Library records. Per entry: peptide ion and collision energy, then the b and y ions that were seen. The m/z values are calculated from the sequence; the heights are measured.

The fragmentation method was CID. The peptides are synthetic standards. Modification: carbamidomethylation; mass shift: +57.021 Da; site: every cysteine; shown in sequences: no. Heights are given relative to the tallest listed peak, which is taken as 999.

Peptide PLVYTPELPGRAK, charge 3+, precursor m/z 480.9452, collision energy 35
147.11 2 <y1>, 211.14 153 <b2>, 216.14 1 <y4^2>, 218.15 2 <y2>, 264.67 288 <y5^2>, 310.21 63 <b3>, 321.21 150 <y6^2>, 374.25 4 <y3>, 431.27 53 <y4>, 434.26 126 <y8^2>
473.28 23 <b4>, 484.78 18 <y9^2>, 528.33 683 <y5>, 566.31 302 <y10^2>, 574.32 85 <b5>, 612.34 7 <b11^2>, 615.85 999 <y11^2>, 641.41 59 <y6>, 647.86 10 <b12^2>, 671.38 6 <b6>
672.39 215 <y12^2>, 770.45 12 <y7>, 800.42 293 <b7>, 867.50 44 <y8>, 913.50 43 <b8>, 968.55 6 <y9>, 1131.62 1 <y10>, 1230.68 1 <y11>

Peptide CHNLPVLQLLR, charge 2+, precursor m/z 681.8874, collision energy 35
288.20 35 <y2>, 298.10 296 <b2>, 361.18 18 <b6^2>, 371.25 17 <y6^2>, 401.29 54 <y3>, 412.14 201 <b3>, 476.32 20 <y8^2>, 525.22 376 <b4>, 529.35 88 <y4>, 533.34 34 <y9^2>
538.29 90 <b9^2>, 601.87 90 <y10^2>, 622.28 91 <b5>, 642.43 105 <y5>, 721.35 25 <b6>, 741.50 86 <y6>, 834.43 78 <b7>, 838.55 999 <y7>, 951.63 211 <y8>, 962.49 68 <b8>
1065.68 490 <y9>, 1075.57 40 <b9>, 1188.66 80 <b10>, 1202.74 6 <y10>

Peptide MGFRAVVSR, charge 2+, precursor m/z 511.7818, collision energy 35
175.12 559 <y1>, 189.07 82 <b2>, 262.15 239 <y2>, 266.17 12 <y5^2>, 282.14 5 <b5^2>, 331.68 17 <b6^2>, 336.14 160 <b3>, 344.22 237 <y6^2>, 361.22 313 <y3>, 381.21 12 <b7^2>
417.75 202 <y7^2>, 424.73 74 <b8^2>, 446.26 130 <y8^2>, 460.29 339 <y4>, 492.24 360 <b4>, 531.32 999 <y5>, 563.28 75 <b5>, 662.34 409 <b6>, 687.43 9 <y6>, 761.41 746 <b7>
834.49 5 <y7>, 848.44 681 <b8>, 891.52 8 <y8>

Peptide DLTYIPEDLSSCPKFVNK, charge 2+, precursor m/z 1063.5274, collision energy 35
330.17 11 <b3>, 360.22 15 <y3>, 493.23 53 <b4>, 507.29 17 <y4>, 533.77 2 <y9^2>, 590.31 6 <y10^2>, 606.31 69 <b5>, 635.39 7 <y5>, 647.83 11 <y11^2>, 703.37 5 <b6>
712.35 6 <y12^2>, 732.44 68 <y6>, 760.87 193 <y13^2>, 810.38 6 <b14^2>, 817.42 86 <y14^2>, 832.41 6 <b7>, 892.47 33 <y7>, 898.95 69 <y15^2>, 933.45 11 <b16^2>, 947.44 14 <b8>
949.47 55 <y16^2>, 979.50 44 <y8>, 990.47 8 <b17^2>, 1006.01 89 <y17^2>, 1066.54 9 <y9>, 1147.55 12 <b10>, 1179.62 87 <y10>, 1234.58 8 <b11>, 1294.65 42 <y11>, 1394.61 7 <b12>
1423.69 23 <y12>, 1491.67 4 <b13>, 1520.74 999 <y13>, 1619.76 4 <b14>, 1633.83 45 <y14>, 1766.83 30 <b15>, 1796.89 13 <y15>, 1865.90 30 <b16>, 1897.94 4 <y16>, 1979.94 8 <b17>

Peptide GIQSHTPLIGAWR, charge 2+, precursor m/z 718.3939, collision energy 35
299.17 24 <b3>, 312.66 4 <b6^2>, 358.22 3 <y6^2>, 361.19 30 <b7^2>, 361.20 30 <y2>, 386.20 12 <b4>, 432.24 17 <y3>, 457.27 11 <y8^2>, 474.27 6 <b9^2>, 489.26 221 <y4>
523.26 129 <b5>, 525.80 59 <y9^2>, 538.30 7 <b11^2>, 569.31 76 <y10^2>, 602.34 74 <y5>, 624.31 721 <b6>, 631.34 4 <b12^2>, 633.34 111 <y11^2>, 689.88 103 <y12^2>, 715.42 1 <y6>
721.36 2 <b7>, 812.48 999 <y7>, 834.45 32 <b8>, 913.53 536 <y8>, 947.53 119 <b9>, 1004.55 21 <b10>, 1050.58 176 <y9>, 1075.59 39 <b11>, 1137.62 144 <y10>, 1261.67 34 <b12>
1265.67 12 <y11>